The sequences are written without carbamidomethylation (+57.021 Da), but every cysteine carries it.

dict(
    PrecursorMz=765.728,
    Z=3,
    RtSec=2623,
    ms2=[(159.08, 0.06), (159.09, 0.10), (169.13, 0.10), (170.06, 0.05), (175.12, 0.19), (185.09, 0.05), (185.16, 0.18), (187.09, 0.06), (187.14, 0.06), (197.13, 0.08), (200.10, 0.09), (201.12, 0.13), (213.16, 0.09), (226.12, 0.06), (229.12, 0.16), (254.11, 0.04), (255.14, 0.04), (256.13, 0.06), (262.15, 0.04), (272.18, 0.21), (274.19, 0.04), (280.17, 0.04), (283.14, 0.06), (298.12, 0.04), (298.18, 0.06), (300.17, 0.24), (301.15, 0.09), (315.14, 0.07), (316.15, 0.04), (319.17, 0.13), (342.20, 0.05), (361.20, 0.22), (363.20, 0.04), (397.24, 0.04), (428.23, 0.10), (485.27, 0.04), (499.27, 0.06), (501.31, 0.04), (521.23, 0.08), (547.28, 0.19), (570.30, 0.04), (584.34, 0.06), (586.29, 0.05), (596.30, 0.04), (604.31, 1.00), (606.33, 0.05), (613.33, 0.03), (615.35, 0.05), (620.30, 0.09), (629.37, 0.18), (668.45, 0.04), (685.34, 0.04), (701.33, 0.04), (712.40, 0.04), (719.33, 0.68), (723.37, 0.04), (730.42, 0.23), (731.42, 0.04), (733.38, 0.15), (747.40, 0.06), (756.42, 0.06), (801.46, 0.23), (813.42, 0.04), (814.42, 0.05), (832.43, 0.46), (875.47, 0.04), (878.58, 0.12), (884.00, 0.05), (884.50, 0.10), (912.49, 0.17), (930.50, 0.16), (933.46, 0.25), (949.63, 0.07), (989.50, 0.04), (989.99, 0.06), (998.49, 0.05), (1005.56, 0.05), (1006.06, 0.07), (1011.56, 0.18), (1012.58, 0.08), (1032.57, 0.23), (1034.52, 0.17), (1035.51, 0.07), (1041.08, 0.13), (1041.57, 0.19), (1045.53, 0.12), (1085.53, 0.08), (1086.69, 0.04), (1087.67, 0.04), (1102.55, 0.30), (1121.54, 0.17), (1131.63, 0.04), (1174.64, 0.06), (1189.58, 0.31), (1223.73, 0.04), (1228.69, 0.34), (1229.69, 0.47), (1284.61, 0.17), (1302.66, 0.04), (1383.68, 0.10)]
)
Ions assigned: 159.09 -> imm(W); 175.12 -> y1; 185.09 -> int PS; 200.10 -> int QA; 262.15 -> y2; 272.18 -> a2; 300.17 -> b2; 363.20 -> y3; 428.23 -> b3; 499.27 -> b4; 547.28 -> y5; 570.30 -> b5; 586.29 -> y6-H2O; 604.31 -> y6; 685.34 -> b6; 701.33 -> y7-H2O; 719.33 -> y7; 723.37 -> b13-H2O^2+; 813.42 -> b7; 884.50 -> a8; 912.49 -> b8; 933.46 -> y9; 989.50 -> y19-H2O^2+; 989.99 -> y19-NH3^2+; 998.49 -> y19^2+; 1011.56 -> b9; 1034.52 -> y10; 1121.54 -> y11; 1174.64 -> b10; 1284.61 -> y12; 1383.68 -> y13
Peptide matches:
  IWQAADKVVYSTTLDGPSTSR | 0.99
Elemental formula: C101H159N27O34
Cleavages seen: 17 of 20
Protein match: Bacterial bifunctional deaminase-reductase C-terminal domain-containing protein (FRAAL0887, Q0RSB1)
Protein positions: 97-117
Order not shown by the fragments: I1-W2, T13-L14, P17-S18
Probably mixed in: LDLSGDEATGANIVR, 2+, precursor 765.89. Ions: 229.12 -> b2; 274.19 -> y2; 342.20 -> b3; 501.31 -> y4; 629.37 -> y6; 730.42 -> y7; 801.46 -> y8; 930.50 -> y9; 1045.53 -> y10; 1102.55 -> y11; 1189.58 -> y12; 1302.66 -> y13

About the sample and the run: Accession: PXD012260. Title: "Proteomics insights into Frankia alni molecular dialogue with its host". Source species: Frankia alni ACN14a. The sample: strain: ACN14a. Protein digestion was performed with trypsin. Spectrometer: Q Exactive.